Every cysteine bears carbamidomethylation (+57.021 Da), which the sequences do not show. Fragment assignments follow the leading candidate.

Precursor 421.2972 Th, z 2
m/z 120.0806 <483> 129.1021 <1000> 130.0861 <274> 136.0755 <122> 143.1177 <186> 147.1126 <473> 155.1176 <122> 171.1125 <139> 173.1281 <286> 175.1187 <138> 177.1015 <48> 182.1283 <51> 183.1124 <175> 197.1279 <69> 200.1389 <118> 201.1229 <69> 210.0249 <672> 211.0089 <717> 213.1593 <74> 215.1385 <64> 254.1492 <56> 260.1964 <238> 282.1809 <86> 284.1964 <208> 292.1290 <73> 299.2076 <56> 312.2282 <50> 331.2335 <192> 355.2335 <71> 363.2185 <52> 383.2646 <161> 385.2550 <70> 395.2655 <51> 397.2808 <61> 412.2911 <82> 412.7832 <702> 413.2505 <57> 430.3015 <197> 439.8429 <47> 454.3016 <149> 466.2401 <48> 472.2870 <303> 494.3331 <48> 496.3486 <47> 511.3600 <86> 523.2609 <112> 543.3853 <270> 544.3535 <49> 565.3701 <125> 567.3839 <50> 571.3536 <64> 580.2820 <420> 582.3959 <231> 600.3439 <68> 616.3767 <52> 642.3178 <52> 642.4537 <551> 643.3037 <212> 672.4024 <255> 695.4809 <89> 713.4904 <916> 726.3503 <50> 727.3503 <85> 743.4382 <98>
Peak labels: 147.1126: y1, 260.1964: y2, 331.2335: y3, 430.3015: y4, 543.3853: y5, 642.4537: y6, 713.4904: y7, 200.1389: b2, 299.2076: b3, 412.2911: b4, 511.3600: b5, 582.3959: b6, 695.4809: b7, 129.1021: y1-H2O, 130.0861: y1-NH3, 182.1283: b2-H2O, 183.1124: b2-NH3, 282.1809: b3-NH3, 395.2655: b4-NH3, 494.3331: b5-NH3, 565.3701: b6-NH3, 412.7832: parent-NH3^2, 213.1593: int. VL, 284.1964: int. AVL, 312.2282: int. VLV, 383.2646: int. AVLV, 397.2808: int. LVAL
Putative peptide: KAVLVALK
How sure: near certain
Modified residues: none; Error: +0.2 ppm
Looks chimeric with: VATVSLPR (2+, m/z 421.76): 171.1125: b2, 175.1187: y1, 385.2550: y3, 472.2870: y4, 571.3536: y5, 672.4024: y6, 743.4382: y7

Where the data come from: Proteins were digested with trypsin. Spectra were acquired by HCD fragmentation; the instrument was Orbitrap Fusion Lumos.